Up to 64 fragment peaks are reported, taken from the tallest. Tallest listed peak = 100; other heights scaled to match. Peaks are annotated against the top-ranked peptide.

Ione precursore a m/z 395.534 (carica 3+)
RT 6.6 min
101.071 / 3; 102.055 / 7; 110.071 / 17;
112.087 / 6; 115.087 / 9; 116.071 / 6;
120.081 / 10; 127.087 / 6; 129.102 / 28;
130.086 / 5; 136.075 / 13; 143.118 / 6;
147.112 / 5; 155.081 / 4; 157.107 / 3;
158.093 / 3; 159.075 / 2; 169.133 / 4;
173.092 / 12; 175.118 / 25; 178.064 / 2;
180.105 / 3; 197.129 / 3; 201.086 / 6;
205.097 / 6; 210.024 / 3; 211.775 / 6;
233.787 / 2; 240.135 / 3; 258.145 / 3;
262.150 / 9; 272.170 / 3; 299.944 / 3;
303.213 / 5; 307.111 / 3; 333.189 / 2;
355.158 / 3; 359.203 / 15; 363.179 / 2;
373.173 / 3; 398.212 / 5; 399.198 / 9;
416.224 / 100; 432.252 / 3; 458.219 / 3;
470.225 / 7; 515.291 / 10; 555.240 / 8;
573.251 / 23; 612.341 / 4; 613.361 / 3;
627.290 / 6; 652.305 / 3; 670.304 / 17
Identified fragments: 175.118 -> y1, 262.150 -> y2, 359.203 -> y3, 180.105 -> y3++, 416.224 -> y4, 515.291 -> y5, 258.145 -> y5++, 612.341 -> y6, 201.086 -> b2, 458.219 -> b4, 573.251 -> b5, 670.304 -> b6, 157.107 -> y1-H2O, 158.093 -> y1-NH3, 398.212 -> y4-H2O, 399.198 -> y4-NH3, 555.240 -> b5-H2O, 173.092 -> a2, 127.087 -> internal GP-CO, 155.081 -> internal GP, 169.133 -> internal PV-CO, 197.129 -> internal PV, 355.158 -> internal KED-H2O, 373.173 -> internal KED, 470.225 -> internal KEDP, 102.055 -> E immonium, 112.087 -> R-NH3 immonium
Proposed sequence: AEKEDPVGPSR (prob. 0.99)
Calculated mass: 1183.5833 Da
Intensity explained: 65%
Backbone bonds with an ion: 8 of 10
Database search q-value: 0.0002
Source protein: Intraflagellar transport protein 43 homolog (Ift43, Q9DA69)
Taxon: Mus musculus
Residues the ladder does not order: A1-E2, K3-E4

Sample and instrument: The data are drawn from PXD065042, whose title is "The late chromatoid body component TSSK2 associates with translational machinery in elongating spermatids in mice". The sample was obtained from Mus musculus. Sample details: strain: C57BL/6; material: testis lysate; treatment: anti-TSSK2 immunoprecipitation; extract: co-immunoprecipitation on Protein G beads. enzyme=trypsin. Instrument used: Q Exactive HF. Fragmentation used: HCD.